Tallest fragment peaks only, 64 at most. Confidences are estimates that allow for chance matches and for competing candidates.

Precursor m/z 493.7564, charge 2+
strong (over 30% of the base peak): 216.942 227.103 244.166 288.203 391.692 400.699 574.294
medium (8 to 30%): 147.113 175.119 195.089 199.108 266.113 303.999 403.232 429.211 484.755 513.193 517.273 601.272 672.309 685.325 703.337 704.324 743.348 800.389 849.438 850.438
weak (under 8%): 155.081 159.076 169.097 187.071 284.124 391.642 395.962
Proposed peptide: HGGSYVAAPK
Confidence: 0.99
Modifications: none
Monoisotopic mass: 985.4981 Da
Explained intensity: 19%
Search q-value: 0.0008
Source protein: Protein OSCP1 (OSCP1, Q29S00)
Position in protein: 223-232
Protein's organism: Bos taurus
Precursor neutral mass: 985.498 Da
Residues the ladder does not order: G3-V6
Marked peaks: 147.113 -> y1 | 195.089 -> b2 | 244.166 -> y2 | 484.755 -> p-H2O++ | 601.272 -> b6 | 672.309 -> b7 | 743.348 -> b8 | 849.438 -> y9
Looks chimeric with: EGPEGNDIR, charge 2, m/z 493.73; its peaks: 175.119 -> y1 | 187.071 -> b2 | 284.124 -> b3 | 288.203 -> y2 | 403.232 -> y3 | 517.273 -> y4 | 574.294 -> y5 | 703.337 -> y6 | 800.389 -> y7

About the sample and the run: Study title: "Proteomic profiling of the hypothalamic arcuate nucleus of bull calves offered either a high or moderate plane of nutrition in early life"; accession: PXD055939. Biological source: Bos taurus. Digest: trypsin. The peptide ions were fragmented by HCD; the mass spectrometer was Q Exactive HF.